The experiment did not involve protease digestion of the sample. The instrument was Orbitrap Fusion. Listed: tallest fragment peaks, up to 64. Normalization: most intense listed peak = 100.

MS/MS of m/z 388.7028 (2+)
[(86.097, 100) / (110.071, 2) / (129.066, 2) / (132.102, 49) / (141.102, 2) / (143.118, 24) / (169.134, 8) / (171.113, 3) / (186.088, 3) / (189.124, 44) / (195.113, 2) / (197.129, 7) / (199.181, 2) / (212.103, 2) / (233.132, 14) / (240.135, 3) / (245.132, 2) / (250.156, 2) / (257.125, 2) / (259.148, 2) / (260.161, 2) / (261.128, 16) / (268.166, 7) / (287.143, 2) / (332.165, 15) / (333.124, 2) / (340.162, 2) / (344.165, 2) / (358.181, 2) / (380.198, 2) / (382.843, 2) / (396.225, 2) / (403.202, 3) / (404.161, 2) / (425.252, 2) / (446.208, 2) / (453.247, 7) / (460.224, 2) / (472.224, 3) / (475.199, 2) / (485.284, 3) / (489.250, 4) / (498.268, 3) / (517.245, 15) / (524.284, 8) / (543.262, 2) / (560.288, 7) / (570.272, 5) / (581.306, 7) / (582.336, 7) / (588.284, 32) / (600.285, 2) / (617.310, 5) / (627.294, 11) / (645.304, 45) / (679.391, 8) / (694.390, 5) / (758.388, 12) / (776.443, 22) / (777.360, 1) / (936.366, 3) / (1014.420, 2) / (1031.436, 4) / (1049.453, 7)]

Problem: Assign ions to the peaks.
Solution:
mz,ion
132.102,y1 +L
189.124,y2 +G
260.161,y3 +A
261.128,b2 +M(+15.99)L
332.165,b3 +A
403.202,b4 +A
460.224,b5 +G
517.245,b6 +G
588.284,b7 +A
645.304,b8 +G
171.113,y2-H2O
197.129,b2-CH4SO
268.166,b3-CH4SO
396.225,b5-CH4SO
453.247,b6-CH4SO
524.284,b7-CH4SO
570.272,b7-H2O
581.306,b8-CH4SO
627.294,b8-H2O
233.132,a2
489.250,a6
560.288,a7
617.310,a8
129.066,AG internal
186.088,AGG internal
257.125,AAGG internal
86.097,immonium L/I

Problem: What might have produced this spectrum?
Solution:
1. M(+15.99)LAAGGAGL	99%

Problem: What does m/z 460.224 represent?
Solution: The ion b5 accounts for m/z 460.224: the first 5 residues (MLAAG), charge 1+.